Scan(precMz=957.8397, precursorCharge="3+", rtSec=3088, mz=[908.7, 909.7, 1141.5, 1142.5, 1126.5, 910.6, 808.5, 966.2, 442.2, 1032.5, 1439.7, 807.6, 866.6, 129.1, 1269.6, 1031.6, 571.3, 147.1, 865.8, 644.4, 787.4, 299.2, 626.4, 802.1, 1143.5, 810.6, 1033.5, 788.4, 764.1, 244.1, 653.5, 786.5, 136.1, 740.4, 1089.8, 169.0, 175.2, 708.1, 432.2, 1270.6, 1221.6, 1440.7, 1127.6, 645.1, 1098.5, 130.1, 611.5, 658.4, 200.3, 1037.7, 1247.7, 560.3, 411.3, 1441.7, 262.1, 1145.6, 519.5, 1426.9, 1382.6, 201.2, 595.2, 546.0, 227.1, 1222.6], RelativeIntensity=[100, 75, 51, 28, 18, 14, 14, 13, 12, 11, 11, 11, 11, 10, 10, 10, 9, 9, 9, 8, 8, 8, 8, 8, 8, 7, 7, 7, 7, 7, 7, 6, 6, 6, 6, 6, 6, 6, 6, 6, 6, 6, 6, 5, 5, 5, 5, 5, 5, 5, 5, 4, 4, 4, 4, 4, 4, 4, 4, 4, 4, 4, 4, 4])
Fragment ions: 175.2 is y1 +R; 442.2 is y4 +PGI; 786.5 is y8; 1141.5 is y11 +PEE; 571.3 is y11^2+; 1269.6 is y12 +Q; 1382.6 is y13 +L; 1439.7 is y14 +G; 908.7 is y25^3+; 708.1 is b5; 560.3 is b9^2+; 865.8 is b15^2+; 966.2 is y19-H2O^2+; 1142.5 is y11 isotope; 1270.6 is y12 isotope; 1440.7 is y14 isotope
Candidate: FM[+15.9949]REQSKPVTIVGLQPEEGSSIPGIR (high)
PTMs: oxidation on M2; Elemental formula: C125H207N35O40S; Share of listed intensity explained: 41%; Bonds covered: 10 of 25; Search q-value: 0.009

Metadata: For digestion, trypsin was used. Note that the data were acquired on Orbitrap Fusion with HCD fragmentation. Fragments were measured at unit resolution, so match them within 0.5 m/z.